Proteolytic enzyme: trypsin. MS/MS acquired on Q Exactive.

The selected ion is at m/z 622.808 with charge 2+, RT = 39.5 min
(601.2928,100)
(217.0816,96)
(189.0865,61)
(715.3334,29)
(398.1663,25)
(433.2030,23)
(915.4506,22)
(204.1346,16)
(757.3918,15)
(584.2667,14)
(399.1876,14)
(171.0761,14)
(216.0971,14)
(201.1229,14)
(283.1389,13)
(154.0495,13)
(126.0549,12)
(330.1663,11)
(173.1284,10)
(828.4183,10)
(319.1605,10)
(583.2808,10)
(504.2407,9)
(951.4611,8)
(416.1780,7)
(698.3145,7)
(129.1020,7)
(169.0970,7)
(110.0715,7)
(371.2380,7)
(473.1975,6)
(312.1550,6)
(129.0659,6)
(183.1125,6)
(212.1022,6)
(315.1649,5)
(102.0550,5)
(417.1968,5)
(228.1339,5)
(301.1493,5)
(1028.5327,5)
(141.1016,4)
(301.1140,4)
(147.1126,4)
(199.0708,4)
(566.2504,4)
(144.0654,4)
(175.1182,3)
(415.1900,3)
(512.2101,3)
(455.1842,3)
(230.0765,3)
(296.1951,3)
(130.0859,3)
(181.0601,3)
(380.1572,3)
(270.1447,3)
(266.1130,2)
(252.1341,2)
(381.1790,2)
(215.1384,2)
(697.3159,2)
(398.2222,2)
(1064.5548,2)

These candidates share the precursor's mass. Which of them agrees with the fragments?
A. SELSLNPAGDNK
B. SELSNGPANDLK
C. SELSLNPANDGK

Candidate C.

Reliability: 99%
Fragment annotation: y1 = 147.11; y2 = 204.13; y3 = 319.16; y4 = 433.20; y5 = 504.24; y6 = 601.29; y6++ = 301.15; y7 = 715.33; y8 = 828.42; y9 = 915.45; y10 = 1028.53; b2 = 217.08; b3 = 330.17; b4 = 417.20; y1-H2O = 129.10; y1-NH3 = 130.09; y4-H2O = 415.19; y4-NH3 = 416.18; y6-H2O = 583.28; y6-NH3 = 584.27; y7-NH3 = 698.31; b2-H2O = 199.07; b3-H2O = 312.16; b4-H2O = 399.19; a2 = 189.09; int. PA-CO = 141.10; int. PA = 169.10; int. LS-CO = 173.13; int. LS-H2O = 183.11; int. LS = 201.12; int. NP = 212.10; int. LN = 228.13; int. ND = 230.08; int. NPA = 283.14; int. AND = 301.11; int. SLN = 315.16; int. PAND = 398.17; int. PANDG = 455.18; immonium E = 102.06